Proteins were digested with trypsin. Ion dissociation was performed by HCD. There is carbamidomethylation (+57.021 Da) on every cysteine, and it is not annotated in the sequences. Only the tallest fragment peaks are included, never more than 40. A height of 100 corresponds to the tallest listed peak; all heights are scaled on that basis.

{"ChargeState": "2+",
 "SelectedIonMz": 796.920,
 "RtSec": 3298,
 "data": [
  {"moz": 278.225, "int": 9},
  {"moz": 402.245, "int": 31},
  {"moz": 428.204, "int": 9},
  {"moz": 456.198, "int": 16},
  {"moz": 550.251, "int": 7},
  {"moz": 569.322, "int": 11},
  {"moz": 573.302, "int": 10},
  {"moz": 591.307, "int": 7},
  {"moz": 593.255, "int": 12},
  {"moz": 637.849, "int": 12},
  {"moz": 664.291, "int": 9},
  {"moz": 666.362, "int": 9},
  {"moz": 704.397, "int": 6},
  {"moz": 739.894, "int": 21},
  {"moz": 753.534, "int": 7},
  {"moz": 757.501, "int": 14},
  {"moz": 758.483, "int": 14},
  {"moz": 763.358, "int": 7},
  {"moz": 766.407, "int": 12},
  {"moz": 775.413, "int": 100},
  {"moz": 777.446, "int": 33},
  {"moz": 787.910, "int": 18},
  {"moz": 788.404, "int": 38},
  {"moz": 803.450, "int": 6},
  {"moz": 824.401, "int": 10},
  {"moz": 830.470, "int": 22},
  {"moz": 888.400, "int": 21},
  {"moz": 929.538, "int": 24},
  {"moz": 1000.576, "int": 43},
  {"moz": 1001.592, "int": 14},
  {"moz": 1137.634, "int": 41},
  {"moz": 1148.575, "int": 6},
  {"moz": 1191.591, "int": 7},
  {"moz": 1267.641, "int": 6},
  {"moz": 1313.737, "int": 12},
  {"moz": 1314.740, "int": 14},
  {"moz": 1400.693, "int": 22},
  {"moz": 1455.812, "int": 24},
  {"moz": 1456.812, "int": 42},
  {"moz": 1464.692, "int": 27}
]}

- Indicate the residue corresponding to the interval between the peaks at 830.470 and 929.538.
  The match is valine (V): gap 99.068, residue mass 99.068.

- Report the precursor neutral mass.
  It comes to 1591.825 Da, via (m/z − 1.00728) × 2.

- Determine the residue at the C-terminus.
  Arginine, symbol R.

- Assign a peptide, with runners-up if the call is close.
  (carb)-AFGHHAVSLLDGGLR, 99%

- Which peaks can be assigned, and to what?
  402.245 = y4, 428.204 = a4, 456.198 = b4, 569.322 = y11²⁺, 593.255 = b5, 637.849 = y12²⁺, 664.291 = b6, 666.362 = y13²⁺, 739.894 = y14²⁺, 763.358 = b7, 787.910 = precursor-H2O²⁺, 788.404 = precursor-NH3²⁺, 830.470 = y8, 929.538 = y9, 1000.576 = y10, 1137.634 = y11, 1191.591 = b11, 1400.693 = b14-H2O

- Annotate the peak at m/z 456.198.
  The ion at m/z 456.198 is b4, corresponding to the first 4 residues (AFGH), charge 1+.

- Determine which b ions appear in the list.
  b4, b5, b6, b7 and b11.

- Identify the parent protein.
  3-mercaptopyruvate sulfurtransferase (MPST, P25325), residues 119 to 133.